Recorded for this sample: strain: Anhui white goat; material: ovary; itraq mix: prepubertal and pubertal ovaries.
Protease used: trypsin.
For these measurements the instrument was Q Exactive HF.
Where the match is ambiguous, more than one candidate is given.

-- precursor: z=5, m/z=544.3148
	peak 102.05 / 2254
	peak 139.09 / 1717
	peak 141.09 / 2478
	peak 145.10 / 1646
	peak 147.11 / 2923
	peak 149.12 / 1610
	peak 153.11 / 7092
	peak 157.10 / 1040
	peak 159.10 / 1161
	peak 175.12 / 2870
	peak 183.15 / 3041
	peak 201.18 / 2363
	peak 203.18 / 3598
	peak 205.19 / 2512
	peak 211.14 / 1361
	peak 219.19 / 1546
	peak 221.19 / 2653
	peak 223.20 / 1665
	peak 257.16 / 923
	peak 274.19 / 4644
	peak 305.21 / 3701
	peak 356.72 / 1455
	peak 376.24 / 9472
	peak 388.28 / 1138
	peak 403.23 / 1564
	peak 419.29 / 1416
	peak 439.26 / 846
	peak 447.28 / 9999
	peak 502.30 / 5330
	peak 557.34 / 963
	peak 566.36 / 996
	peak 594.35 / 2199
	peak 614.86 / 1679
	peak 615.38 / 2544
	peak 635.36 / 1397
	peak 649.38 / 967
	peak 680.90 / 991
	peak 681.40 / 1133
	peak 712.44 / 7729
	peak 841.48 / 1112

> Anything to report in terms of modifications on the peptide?
Yes. Reportable: an iTRAQ 8-plex tag on the N-terminus, an iTRAQ 8-plex tag on K5 and an iTRAQ 8-plex tag on K9.

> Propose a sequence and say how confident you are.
{"(itraq8)-AAFSK(itraq8)DESK(itraq8)EPIVEVR": 0.99}

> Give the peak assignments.
E immonium 102.05
y1 175.12
PI-28 internal 183.15
PI internal 211.14
y2-17 257.16
y2 274.19
y6^2+ 356.72
b1 376.24
y3 403.23
a2 419.29
EPIV internal 439.26
b2 447.28
y4 502.30
b5^2+ 557.34
a3 566.36
b3 594.35
b6^2+ 614.86
y5 615.38
ESK(itraq8) internal 649.38
y9^2+ 680.90
b4 681.40
y6 712.44
y7 841.48

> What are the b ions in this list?
b1, b2, b3, b4, b5 and b6.

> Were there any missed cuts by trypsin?
It contains 2, located after K5 and K9.